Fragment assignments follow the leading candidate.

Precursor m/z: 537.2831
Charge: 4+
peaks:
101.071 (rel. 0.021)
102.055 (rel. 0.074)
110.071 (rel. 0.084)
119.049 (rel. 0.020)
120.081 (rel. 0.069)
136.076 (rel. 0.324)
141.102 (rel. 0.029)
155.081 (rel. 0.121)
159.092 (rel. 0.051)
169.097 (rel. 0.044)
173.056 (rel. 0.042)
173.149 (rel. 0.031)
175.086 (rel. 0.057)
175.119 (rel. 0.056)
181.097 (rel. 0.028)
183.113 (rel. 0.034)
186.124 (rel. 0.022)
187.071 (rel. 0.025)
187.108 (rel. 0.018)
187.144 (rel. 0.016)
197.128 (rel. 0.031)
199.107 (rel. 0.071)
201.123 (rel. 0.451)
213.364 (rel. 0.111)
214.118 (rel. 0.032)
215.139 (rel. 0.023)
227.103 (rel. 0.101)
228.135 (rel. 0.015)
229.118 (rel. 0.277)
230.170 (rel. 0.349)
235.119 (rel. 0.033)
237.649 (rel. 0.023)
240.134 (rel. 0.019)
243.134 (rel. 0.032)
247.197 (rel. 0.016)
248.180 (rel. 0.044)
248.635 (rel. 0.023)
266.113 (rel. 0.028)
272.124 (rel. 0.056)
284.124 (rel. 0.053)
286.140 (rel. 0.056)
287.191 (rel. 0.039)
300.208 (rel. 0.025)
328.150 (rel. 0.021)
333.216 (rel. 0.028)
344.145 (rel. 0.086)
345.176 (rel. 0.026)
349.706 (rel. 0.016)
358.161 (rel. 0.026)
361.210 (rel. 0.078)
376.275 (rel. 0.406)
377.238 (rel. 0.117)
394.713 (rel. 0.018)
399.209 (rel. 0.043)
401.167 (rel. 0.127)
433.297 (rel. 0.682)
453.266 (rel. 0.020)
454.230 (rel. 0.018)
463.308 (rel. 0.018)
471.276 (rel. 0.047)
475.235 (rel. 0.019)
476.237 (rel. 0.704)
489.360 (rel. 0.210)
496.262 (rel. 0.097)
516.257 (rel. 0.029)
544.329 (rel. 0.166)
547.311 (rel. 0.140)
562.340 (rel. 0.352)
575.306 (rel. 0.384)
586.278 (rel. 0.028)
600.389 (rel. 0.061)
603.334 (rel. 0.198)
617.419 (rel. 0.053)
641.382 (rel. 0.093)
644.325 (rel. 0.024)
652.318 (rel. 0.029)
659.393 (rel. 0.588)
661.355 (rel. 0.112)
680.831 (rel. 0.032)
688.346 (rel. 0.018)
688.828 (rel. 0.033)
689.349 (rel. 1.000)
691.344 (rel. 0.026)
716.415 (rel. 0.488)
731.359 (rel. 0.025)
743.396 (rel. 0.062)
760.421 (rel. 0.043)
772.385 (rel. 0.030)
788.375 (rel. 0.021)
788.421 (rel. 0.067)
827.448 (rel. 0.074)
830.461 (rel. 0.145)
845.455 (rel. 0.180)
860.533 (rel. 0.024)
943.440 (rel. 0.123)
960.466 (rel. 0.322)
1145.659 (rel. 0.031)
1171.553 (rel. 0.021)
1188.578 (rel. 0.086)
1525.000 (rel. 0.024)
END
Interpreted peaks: [(376.275, "y1"), (433.297, "y2"), (562.340, "y3"), (659.393, "y4"), (716.415, "y5"), (361.210, "b1"), (476.237, "b2"), (575.306, "b3"), (689.349, "b4"), (788.421, "b5"), (960.466, "b7"), (1188.578, "b9"), (544.329, "y3-18"), (641.382, "y4-18"), (349.706, "y5-18^2"), (827.448, "y6-18"), (943.440, "b7-17"), (1171.553, "b9-17"), (333.216, "a1"), (547.311, "a3"), (661.355, "a4"), (760.421, "a5"), (155.081, "GP internal"), (173.056, "GD internal"), (186.124, "VN-28 internal"), (187.071, "EG internal"), (199.107, "PE-28 internal"), (201.123, "DI-28 internal"), (214.118, "VN internal"), (215.139, "IE-28 internal"), (227.103, "PE internal"), (229.118, "DI internal"), (243.134, "IE internal"), (266.113, "EGP-18 internal"), (272.124, "VGD internal"), (284.124, "EGP internal"), (286.140, "GDI internal"), (344.145, "DID internal"), (358.161, "DIE internal"), (401.167, "GDID internal"), (102.055, "immonium E"), (230.170, "whole tag")]
Possible peptides:
* (+229.16)-MDVNVGDIDIEGPEGK(+229.16) (99%)
Modified residues: a TMT 6/10/11-plex tag on the N-terminus and a TMT 6/10/11-plex tag on K16
Monoisotopic mass: 2145.1029 Da
Cleavages seen: 12 of 15
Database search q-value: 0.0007
From protein: Neuroblast differentiation-associated protein AHNAK (AHNAK, Q09666)
Location: 1620-1635
Organism: Homo sapiens
Neutral mass: 2145.103 Da
Order not fixed by the main ion series: G6-D7, I8-D9, I10-E11

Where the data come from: Source species: Homo sapiens. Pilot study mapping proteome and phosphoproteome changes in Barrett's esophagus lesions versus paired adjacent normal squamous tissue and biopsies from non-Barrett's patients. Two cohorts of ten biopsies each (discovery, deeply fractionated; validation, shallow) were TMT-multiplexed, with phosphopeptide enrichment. The protease used was trypsin. The mass spectrometer was Q Exactive HF-X. Where isotope peaks gave a fragment's charge, it was converted to its singly charged m/z.